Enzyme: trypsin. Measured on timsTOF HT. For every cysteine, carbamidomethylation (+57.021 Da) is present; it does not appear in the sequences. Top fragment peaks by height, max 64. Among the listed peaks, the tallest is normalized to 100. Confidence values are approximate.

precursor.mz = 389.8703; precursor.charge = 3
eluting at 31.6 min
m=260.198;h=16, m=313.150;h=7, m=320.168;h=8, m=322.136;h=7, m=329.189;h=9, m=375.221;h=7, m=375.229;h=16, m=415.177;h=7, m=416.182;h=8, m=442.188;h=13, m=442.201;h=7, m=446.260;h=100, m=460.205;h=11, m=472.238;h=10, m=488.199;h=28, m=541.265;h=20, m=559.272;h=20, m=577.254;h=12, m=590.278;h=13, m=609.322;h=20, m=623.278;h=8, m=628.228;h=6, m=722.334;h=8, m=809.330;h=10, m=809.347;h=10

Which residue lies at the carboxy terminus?
Lysine, K.

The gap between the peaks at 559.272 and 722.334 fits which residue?
Taking the difference yields 163.062, in agreement with tyrosine (Y), residue mass 163.063.

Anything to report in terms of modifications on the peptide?
Yes. Modification(s): deamidation on N4.

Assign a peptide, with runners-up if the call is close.
VKEN[+0.9840]SYADIK (95%)

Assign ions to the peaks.
y2 at 260.198, int. SYA at 322.136, y3 at 375.221, y4 at 446.260, int. KEN[+0.9840]S at 460.205, b4 at 472.238, b5-H2O at 541.265, b5 at 559.272, y5 at 609.322, b6 at 722.334

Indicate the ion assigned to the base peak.
You are looking at y4 at m/z 446.260, which corresponds to the last 4 residues (ADIK), charge 1+.

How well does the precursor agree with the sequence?
The theoretical value, m/z 389.8679, yields a relative error of +6.1 ppm.